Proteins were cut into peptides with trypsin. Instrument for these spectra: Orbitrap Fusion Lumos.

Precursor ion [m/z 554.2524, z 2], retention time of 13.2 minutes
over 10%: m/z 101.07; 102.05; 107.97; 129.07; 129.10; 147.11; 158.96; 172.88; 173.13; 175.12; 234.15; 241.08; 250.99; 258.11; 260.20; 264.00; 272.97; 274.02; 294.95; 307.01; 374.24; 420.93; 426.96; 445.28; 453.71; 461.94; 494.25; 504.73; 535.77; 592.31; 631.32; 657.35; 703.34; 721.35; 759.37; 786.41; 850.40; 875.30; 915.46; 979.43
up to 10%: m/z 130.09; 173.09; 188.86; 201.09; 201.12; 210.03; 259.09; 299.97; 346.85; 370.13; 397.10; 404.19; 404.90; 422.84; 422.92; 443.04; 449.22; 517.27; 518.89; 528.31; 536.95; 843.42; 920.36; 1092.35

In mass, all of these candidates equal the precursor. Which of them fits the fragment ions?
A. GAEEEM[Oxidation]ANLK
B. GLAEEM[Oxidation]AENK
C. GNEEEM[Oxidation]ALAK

A, sequence GAEEEM[Oxidation]ANLK. Series b and y, matched ions: 10 for A, 1 for B and 1 for C.

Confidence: confident
What each peak is: [(147.11, "y1"), (260.20, "y2"), (374.24, "y3"), (445.28, "y4"), (592.31, "y5"), (721.35, "y6"), (850.40, "y7"), (979.43, "y8"), (129.07, "b2"), (258.11, "b3"), (129.10, "y1-H2O"), (130.09, "y1-NH3"), (703.34, "y6-H2O"), (101.07, "a2"), (102.05, "immonium E")]